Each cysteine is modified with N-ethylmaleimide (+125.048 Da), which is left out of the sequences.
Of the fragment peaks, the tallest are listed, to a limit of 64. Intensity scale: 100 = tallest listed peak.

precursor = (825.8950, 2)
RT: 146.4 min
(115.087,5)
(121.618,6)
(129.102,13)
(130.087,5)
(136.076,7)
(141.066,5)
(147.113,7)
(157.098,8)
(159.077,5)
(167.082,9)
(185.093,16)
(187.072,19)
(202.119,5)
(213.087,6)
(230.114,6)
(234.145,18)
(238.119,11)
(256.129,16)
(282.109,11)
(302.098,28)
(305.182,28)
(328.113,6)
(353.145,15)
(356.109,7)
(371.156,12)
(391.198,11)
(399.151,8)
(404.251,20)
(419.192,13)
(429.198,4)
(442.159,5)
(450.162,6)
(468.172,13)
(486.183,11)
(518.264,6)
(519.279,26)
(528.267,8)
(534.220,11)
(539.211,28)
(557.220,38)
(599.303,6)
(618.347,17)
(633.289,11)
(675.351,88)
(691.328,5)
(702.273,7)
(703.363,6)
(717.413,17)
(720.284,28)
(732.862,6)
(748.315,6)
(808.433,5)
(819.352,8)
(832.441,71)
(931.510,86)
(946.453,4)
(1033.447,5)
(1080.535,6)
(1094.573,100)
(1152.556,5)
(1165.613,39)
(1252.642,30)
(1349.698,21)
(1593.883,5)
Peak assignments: 147.113 (y1); 234.145 (y2); 305.182 (y3); 404.251 (y4); 519.279 (y5); 618.347 (y6); 717.413 (y7); 832.441 (y8); 931.510 (y9); 1094.573 (y10); 1165.613 (y11); 1252.642 (y12); 1349.698 (y13); 675.351 (y13++); 732.862 (y14++); 187.072 (b2); 302.098 (b3); 399.151 (b4); 486.183 (b5); 557.220 (b6); 720.284 (b7); 819.352 (b8); 1033.447 (b10); 129.102 (y1-H2O); 130.087 (y1-NH3); 468.172 (b5-H2O); 539.211 (b6-H2O); 702.273 (b7-H2O); 159.077 (a2); 371.156 (a4); 157.098 (int PS-CO); 167.082 (int PS-H2O); 185.093 (int PS); 213.087 (int DP); 238.119 (int PSA-H2O); 256.129 (int PSA); 328.113 (int DDP); 419.192 (int PSAY); 429.198 (int DVVD); 518.264 (int PSAYV); 633.289 (int PSAYVD); 136.076 (imm(Y))
Best match: ADDPSAYVDVVDVASK
Probability correct: 0.99
Molecular formula: C71H111N17O28
Precursor error: -1.8 ppm
Explained intensity: 86%
Cleavages seen: 14 of 15
Source protein: Clathrin heavy chain (Chc, P29742)
Residues whose order the peaks leave open: A1-D2

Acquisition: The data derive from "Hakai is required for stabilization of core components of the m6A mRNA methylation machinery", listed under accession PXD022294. This sample is of Drosophila melanogaster origin. Cleavage enzyme: trypsin. Tandem mass spectra were obtained on Q Exactive Plus by means of HCD fragmentation.